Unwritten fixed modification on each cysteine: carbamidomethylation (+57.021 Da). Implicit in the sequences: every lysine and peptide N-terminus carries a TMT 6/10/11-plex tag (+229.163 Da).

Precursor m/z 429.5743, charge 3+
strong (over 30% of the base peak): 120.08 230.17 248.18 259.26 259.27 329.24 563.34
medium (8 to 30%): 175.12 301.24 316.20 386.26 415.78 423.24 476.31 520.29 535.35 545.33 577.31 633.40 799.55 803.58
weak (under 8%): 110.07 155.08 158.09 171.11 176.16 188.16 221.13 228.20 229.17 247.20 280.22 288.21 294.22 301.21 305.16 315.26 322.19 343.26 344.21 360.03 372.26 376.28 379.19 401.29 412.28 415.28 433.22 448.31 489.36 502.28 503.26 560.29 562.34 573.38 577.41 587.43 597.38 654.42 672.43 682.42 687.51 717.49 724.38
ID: VFSFGPTFR
Estimated confidence: 99%
Also possible: none in contention
Matched intensity: 46%; Backbone bonds with an ion: 8 of 8; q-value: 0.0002; Protein match: Asparagine--tRNA ligase (asnS, P39772); Taxon: Bacillus subtilis
Explained peaks: 230.17 (intact tag) | 120.08 (imm(F)) | 563.34 (b3) | 329.24 (b1) | 476.31 (b2) | 520.29 (y4) | 545.33 (b3-H2O) | 577.31 (y5) | 423.24 (y3) | 301.24 (a1) | 535.35 (a3) | 175.12 (y1) | 322.19 (y2) | 448.31 (a2) | 305.16 (y2-NH3) | 560.29 (y5-NH3) | 503.26 (y4-NH3) | 724.38 (y6) | 158.09 (y1-NH3) | 502.28 (y4-H2O)

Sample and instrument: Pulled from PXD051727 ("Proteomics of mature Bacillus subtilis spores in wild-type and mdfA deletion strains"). The sample originates from Bacillus subtilis PY79. The sample: strain: PY79; material: mature spores; extract: high pH reversed-phase peptide fraction; fraction: 8. The digestion used trypsin. Instrument: Orbitrap Fusion.